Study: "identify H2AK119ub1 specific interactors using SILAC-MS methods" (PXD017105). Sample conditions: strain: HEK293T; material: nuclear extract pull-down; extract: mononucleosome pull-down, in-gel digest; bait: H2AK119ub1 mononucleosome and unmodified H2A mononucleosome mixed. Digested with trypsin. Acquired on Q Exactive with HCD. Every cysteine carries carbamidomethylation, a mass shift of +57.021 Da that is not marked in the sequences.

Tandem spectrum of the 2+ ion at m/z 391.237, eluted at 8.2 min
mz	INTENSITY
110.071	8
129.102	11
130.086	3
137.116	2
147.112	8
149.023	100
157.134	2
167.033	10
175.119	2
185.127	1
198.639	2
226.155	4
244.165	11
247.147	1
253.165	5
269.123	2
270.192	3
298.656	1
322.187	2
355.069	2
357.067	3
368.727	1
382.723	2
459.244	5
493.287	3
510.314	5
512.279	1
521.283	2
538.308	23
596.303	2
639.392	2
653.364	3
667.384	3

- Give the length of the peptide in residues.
  7 residues long.

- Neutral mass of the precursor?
  (m/z − 1.00728) × 2 = 780.459 Da.

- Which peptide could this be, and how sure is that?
  1. LRGPNPK (confidence 85%)

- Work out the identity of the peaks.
  538.308 b5 | 244.165 y2 | 129.102 y1-H2O | 147.112 y1 | 253.165 b2-NH3 | 510.314 a5 | 226.155 y2-H2O | 130.086 y1-NH3 | 270.192 b2 | 382.723 precursor-NH3^2 | 521.283 b5-NH3 | 269.123 int. GPN | 512.279 y5

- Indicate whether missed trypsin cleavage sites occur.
  1: after R2.

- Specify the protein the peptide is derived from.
  Nucleolar transcription factor 1 (UBTF, P17480), residues 659 to 665.

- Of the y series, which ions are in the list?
  y1, y2 and y5.

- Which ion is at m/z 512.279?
  For m/z 512.279, the assignment is y5: the last 5 residues (GPNPK), charge 1+.